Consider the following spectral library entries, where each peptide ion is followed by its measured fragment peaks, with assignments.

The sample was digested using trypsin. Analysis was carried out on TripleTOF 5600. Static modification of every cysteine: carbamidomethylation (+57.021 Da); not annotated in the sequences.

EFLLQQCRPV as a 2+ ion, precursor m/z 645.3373
m_z:102.0555 int:6 assignment:a1 | m_z:110.0706 int:7 | m_z:120.0806 int:6 assignment:Imm-F | m_z:175.1148 int:5 | m_z:185.1293 int:5 |
m_z:185.1689 int:4 | m_z:199.1826 int:4 | m_z:215.1383 int:15 assignment:y2 | m_z:231.1143 int:14 | m_z:233.1645 int:7 |
m_z:249.1218 int:49 assignment:a2 | m_z:257.1286 int:7 | m_z:259.1104 int:10 assignment:b2-H2O | m_z:260.0478 int:7 | m_z:277.1176 int:44 assignment:b2 |
m_z:300.1169 int:13 | m_z:323.0539 int:7 | m_z:371.2389 int:14 assignment:y3 | m_z:372.1931 int:18 assignment:b3-H2O | m_z:390.2015 int:23 assignment:b3 |
m_z:400.1280 int:7 | m_z:428.1762 int:8 | m_z:457.2831 int:6 | m_z:485.2802 int:12 | m_z:507.2765 int:7 assignment:y8++ |
m_z:531.2719 int:37 assignment:y4 | m_z:556.2352 int:9 | m_z:573.2427 int:6 | m_z:576.2855 int:6 | m_z:627.2573 int:6 |
m_z:642.3055 int:9 assignment:y5-NH3 | m_z:659.3270 int:60 assignment:y5 | m_z:686.3319 int:5 | m_z:698.3224 int:4 | m_z:732.3589 int:5 |
m_z:752.3541 int:3 | m_z:770.3677 int:22 | m_z:771.3918 int:5 | m_z:787.3896 int:100 assignment:y6 | m_z:798.3602 int:3 |
m_z:845.4481 int:3 | m_z:865.4522 int:3 | m_z:866.4216 int:4 | m_z:883.4340 int:3 | m_z:900.4693 int:63 assignment:y7 |
m_z:919.4341 int:3 assignment:b7 | m_z:996.5383 int:2 | m_z:1013.5426 int:22 | m_z:1014.5177 int:3 | m_z:1014.5814 int:2 |
m_z:1057.5295 int:9 assignment:b8-H2O | m_z:1075.5338 int:18 assignment:b8 | m_z:1076.5647 int:5 | m_z:1089.5227 int:5 | m_z:1106.5704 int:4
Posterior probability: 0.99

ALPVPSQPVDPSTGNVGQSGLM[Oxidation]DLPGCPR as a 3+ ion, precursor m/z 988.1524
m_z:197.1255 int:3 | m_z:209.0923 int:3 | m_z:272.1728 int:18 assignment:y2 | m_z:282.1841 int:8 assignment:b3 | m_z:295.1419 int:3 assignment:int. PSQ-H2O |
m_z:313.1494 int:4 assignment:int. PSQ | m_z:353.2531 int:4 assignment:a4 | m_z:381.2524 int:14 assignment:b4 | m_z:432.2043 int:3 assignment:y3 | m_z:460.1614 int:3 |
m_z:497.2646 int:4 | m_z:509.2683 int:7 | m_z:586.2782 int:100 assignment:y5 | m_z:624.2938 int:12 | m_z:633.2853 int:3 |
m_z:675.3706 int:5 assignment:b7-H2O | m_z:693.3953 int:28 assignment:b7 | m_z:699.3568 int:13 assignment:y6 | m_z:780.3957 int:4 | m_z:780.9078 int:3 |
m_z:814.3881 int:10 assignment:y7 | m_z:818.3760 int:4 | m_z:820.4141 int:4 | m_z:867.4293 int:3 | m_z:889.5021 int:12 assignment:b9 |
m_z:916.4451 int:3 | m_z:961.4190 int:12 assignment:y8 | m_z:962.4403 int:3 | m_z:982.4851 int:4 assignment:precursor-NH3+++ | m_z:1004.5397 int:15 assignment:b10 |
m_z:1005.5779 int:3 | m_z:1067.5382 int:4 assignment:y10-CH4SO | m_z:1074.5040 int:3 assignment:y9 | m_z:1080.5088 int:3 | m_z:1131.5289 int:14 assignment:y10 |
m_z:1154.5929 int:3 | m_z:1179.5669 int:5 | m_z:1189.0865 int:17 | m_z:1189.6030 int:12 | m_z:1218.5663 int:13 assignment:y11 |
m_z:1219.5321 int:3 | m_z:1260.5658 int:4 | m_z:1339.6367 int:4 | m_z:1346.6472 int:4 | m_z:1364.6442 int:3 |
m_z:1373.6332 int:6 | m_z:1403.6351 int:4 | m_z:1403.6439 int:12 assignment:y13 | m_z:1460.7167 int:4 assignment:b15 | m_z:1488.6691 int:5 |
m_z:1559.8180 int:11 assignment:b16 | m_z:1560.7617 int:4 | m_z:1560.8403 int:3 | m_z:1684.7761 int:7 | m_z:1744.9102 int:4 assignment:b18 |
m_z:1831.9446 int:3 assignment:b19 | m_z:1883.8983 int:3 | m_z:1958.9075 int:9 assignment:y19 | m_z:1996.8928 int:4 | m_z:1996.9810 int:3 |
m_z:2270.0630 int:10 assignment:y22 | m_z:2582.2092 int:10 assignment:y25 | m_z:2691.2615 int:3 assignment:b27 | m_z:2962.4653 int:29 assignment:precursor
Posterior probability: 0.99

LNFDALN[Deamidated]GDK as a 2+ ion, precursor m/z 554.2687
m_z:120.0805 int:12 assignment:Imm-F | m_z:129.1027 int:15 assignment:y1-H2O | m_z:161.0958 int:17 | m_z:162.0998 int:19 | m_z:179.1068 int:52 |
m_z:196.1337 int:14 | m_z:197.1353 int:15 | m_z:211.1045 int:18 assignment:b2-NH3 | m_z:228.1331 int:33 assignment:b2 | m_z:232.0168 int:16 |
m_z:235.0927 int:19 | m_z:263.1004 int:21 assignment:int. FD | m_z:311.9835 int:25 | m_z:314.9682 int:13 | m_z:319.1612 int:33 assignment:y3 |
m_z:329.9920 int:36 | m_z:357.9874 int:11 | m_z:377.1444 int:10 assignment:int. NFD | m_z:401.1521 int:10 | m_z:402.1477 int:10 |
m_z:434.1946 int:21 assignment:y4 | m_z:460.1953 int:17 | m_z:478.1981 int:20 | m_z:490.2212 int:6 assignment:b4 | m_z:519.1975 int:6 |
m_z:519.2396 int:8 | m_z:536.2448 int:70 | m_z:547.2729 int:21 assignment:y5 | m_z:573.2830 int:3 | m_z:600.2869 int:4 assignment:y6-H2O |
m_z:618.3132 int:31 assignment:y6 | m_z:620.2960 int:3 | m_z:630.3938 int:4 | m_z:711.3802 int:3 | m_z:732.3665 int:4 |
m_z:733.3346 int:35 assignment:y7 | m_z:758.4553 int:5 | m_z:768.3884 int:2 | m_z:793.3713 int:3 | m_z:880.4028 int:100 assignment:y8 |
m_z:899.3669 int:2 | m_z:959.4092 int:2 | m_z:977.4213 int:12 assignment:y9-NH3 | m_z:994.4399 int:24 assignment:y9 | m_z:995.4299 int:3
Posterior probability: 0.99

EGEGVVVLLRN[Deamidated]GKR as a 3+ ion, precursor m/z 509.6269
m_z:102.0562 int:15 assignment:a1 | m_z:113.0725 int:4 | m_z:129.1025 int:16 | m_z:130.0498 int:5 | m_z:141.0664 int:7 |
m_z:157.1021 int:4 | m_z:158.0929 int:4 assignment:y1-NH3 | m_z:159.0758 int:4 assignment:a2 | m_z:169.0613 int:13 assignment:b2-H2O | m_z:171.1495 int:9 assignment:int. VV-CO |
m_z:175.1189 int:24 assignment:y1 | m_z:187.0706 int:22 assignment:b2 | m_z:199.1443 int:9 assignment:int. VV | m_z:244.0922 int:4 assignment:int. GEG | m_z:253.1658 int:5 |
m_z:256.1655 int:7 assignment:int. GVV | m_z:270.1087 int:6 | m_z:298.1039 int:13 assignment:b3-H2O | m_z:309.1192 int:14 | m_z:312.2301 int:5 assignment:int. VVL |
m_z:337.1156 int:10 | m_z:343.2091 int:9 assignment:y3-NH3 | m_z:355.1251 int:35 assignment:b4-H2O | m_z:360.2359 int:59 assignment:y3 | m_z:385.2197 int:4 assignment:int. LRN[Deamidated] |
m_z:386.2149 int:4 | m_z:401.2868 int:4 | m_z:408.1867 int:15 | m_z:426.1987 int:31 | m_z:429.2672 int:22 assignment:y7++ |
m_z:440.2249 int:5 | m_z:454.1927 int:17 assignment:b5-H2O | m_z:457.2520 int:6 assignment:y4-H2O | m_z:458.2377 int:8 assignment:y4-NH3 | m_z:475.2635 int:25 assignment:y4 |
m_z:478.8034 int:34 assignment:y8++ | m_z:498.3052 int:6 assignment:int. LLRN[Deamidated] | m_z:500.3553 int:4 | m_z:503.6253 int:16 assignment:precursor-H2O+++ | m_z:528.3388 int:100 assignment:y9++ |
m_z:553.2586 int:5 assignment:b6-H2O | m_z:577.8748 int:13 assignment:y10++ | m_z:581.4142 int:8 | m_z:597.3752 int:11 | m_z:599.4232 int:10 |
m_z:606.3840 int:37 assignment:y11++ | m_z:614.3393 int:5 assignment:y5-NH3 | m_z:624.4542 int:5 | m_z:683.4191 int:6 | m_z:696.4375 int:19 |
m_z:699.4166 int:8 assignment:y13++ | m_z:727.4220 int:8 assignment:y6-NH3 | m_z:755.5091 int:4 | m_z:782.4877 int:4 | m_z:795.5084 int:4 |
m_z:797.4993 int:4 | m_z:840.5037 int:12 assignment:y7-NH3 | m_z:852.5291 int:11 | m_z:881.5562 int:10 | m_z:939.5759 int:10 assignment:y8-NH3 |
m_z:1037.6420 int:9 | m_z:1037.6591 int:8 | m_z:1340.8093 int:9 assignment:y12 | m_z:1526.8702 int:4 assignment:precursor
Posterior probability: 0.95